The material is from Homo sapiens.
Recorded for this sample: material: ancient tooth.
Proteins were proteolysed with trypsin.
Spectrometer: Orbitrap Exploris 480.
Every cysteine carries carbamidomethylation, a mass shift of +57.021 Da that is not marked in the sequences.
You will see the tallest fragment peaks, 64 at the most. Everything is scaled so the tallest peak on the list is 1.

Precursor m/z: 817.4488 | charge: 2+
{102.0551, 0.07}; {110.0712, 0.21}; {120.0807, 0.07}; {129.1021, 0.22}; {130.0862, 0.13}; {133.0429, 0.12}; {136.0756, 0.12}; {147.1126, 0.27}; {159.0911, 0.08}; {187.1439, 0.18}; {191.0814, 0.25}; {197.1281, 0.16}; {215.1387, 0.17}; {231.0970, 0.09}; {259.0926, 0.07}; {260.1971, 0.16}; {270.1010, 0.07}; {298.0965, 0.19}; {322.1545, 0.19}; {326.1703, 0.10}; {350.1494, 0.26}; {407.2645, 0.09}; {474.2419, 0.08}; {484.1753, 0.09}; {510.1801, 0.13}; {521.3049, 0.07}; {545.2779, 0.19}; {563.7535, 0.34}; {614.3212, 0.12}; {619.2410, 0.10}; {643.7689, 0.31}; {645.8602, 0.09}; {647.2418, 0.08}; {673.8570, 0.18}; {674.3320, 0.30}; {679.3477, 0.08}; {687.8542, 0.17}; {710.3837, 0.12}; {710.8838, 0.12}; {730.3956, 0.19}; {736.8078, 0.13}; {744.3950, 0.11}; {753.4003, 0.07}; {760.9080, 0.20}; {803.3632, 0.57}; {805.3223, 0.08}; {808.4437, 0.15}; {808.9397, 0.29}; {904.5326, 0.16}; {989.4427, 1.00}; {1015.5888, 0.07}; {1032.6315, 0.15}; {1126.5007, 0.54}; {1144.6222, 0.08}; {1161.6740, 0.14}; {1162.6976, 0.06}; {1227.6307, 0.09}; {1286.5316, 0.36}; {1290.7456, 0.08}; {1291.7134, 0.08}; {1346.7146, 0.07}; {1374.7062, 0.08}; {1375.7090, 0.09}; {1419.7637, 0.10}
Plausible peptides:
  LTEEEKNRLNFLK, probability 99%
Modified residues: none | Formula: C72H120N20O23 | Calculated monoisotopic mass: 1632.8835 Da | Source protein: Alpha-S2-casein (CSN1S2, P02663) | Protein's organism: Bos taurus | Neutral mass: 1632.883 Da | Stretches of unproven order: N7-L9
Annotation: 102.0551 immonium E; 120.0807 immonium F; 129.1021 y1-H2O; 130.0862 y1-NH3; 147.1126 y1; 187.1439 a2; 197.1281 b2-H2O; 215.1387 b2; 260.1971 y2; 326.1703 b3-H2O; 407.2645 y3; 521.3049 y4; 614.3212 b10 2+; 645.8602 y10 2+; 679.3477 b11-NH3 2+; 687.8542 b11 2+; 710.3837 y11 2+; 710.8838 y11 2+ iso1; 744.3950 b12 2+; 760.9080 y12 2+; 808.4437 precursor-H2O 2+; 808.9397 precursor-NH3 2+; 904.5326 y7; 1032.6315 y8; 1161.6740 y9; 1227.6307 b10; 1346.7146 a11; 1374.7062 b11; 1375.7090 b11 iso1; 1419.7637 y11
Likely co-fragmented peptide: YWCHWEEAQNGR/2 at m/z 818.34, with 350.1494 b2; 474.2419 y4; 510.1801 b3; 545.2779 y5; 647.2418 b4; 803.3632 y7; 989.4427 y8; 1126.5007 y9; 1286.5316 y10